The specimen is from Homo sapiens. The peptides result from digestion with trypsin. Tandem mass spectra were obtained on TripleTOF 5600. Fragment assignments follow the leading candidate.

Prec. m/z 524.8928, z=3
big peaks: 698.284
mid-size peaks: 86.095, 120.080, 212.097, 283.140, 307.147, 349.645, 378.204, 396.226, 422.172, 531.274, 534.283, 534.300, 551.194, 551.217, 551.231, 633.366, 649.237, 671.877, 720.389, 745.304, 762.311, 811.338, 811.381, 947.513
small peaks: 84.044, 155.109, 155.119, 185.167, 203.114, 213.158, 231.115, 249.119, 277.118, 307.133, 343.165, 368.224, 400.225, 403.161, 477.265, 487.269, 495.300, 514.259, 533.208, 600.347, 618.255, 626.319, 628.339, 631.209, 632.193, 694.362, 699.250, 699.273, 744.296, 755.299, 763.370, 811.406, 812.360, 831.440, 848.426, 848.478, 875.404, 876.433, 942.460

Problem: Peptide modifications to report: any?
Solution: The answer is yes: carbamidomethylation on C5 and carbamidomethylation on C12.

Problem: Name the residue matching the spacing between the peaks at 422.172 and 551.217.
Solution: Observed difference: 129.045. Matching residue: glutamate (E). Residue mass: 129.043.

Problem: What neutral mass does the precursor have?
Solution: In daltons, 1571.657, from (m/z − 1.00728) × 3.

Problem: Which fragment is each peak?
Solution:
* 307.147 = y(2) +C(+57.02)K
* 422.172 = y(3) +D
* 551.217 = y(4) +E
* 698.284 = y(5) +F
* 349.645 = y(5)^2
* 811.381 = y(6) +I
* 649.237 = b(6)
* 762.311 = b(7) +L
* 875.404 = b(8) +I
* 533.208 = y(4)-18
* 631.209 = b(6)-18
* 632.193 = b(6)-17
* 744.296 = b(7)-18
* 231.115 = a(3)
* 277.118 = int FE
* 84.044 = Imm-E-18
* 86.095 = Imm-L/I
* 120.080 = Imm-F

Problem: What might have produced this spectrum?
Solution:
1) GSNTC(+57.02)ELIFEDC(+57.02)K (secure, 99%)

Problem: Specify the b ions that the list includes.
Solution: b6, b7 and b8.

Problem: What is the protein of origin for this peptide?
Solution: Isovaleryl-CoA dehydrogenase, mitochondrial (IVD, P26440), residues 250 to 262.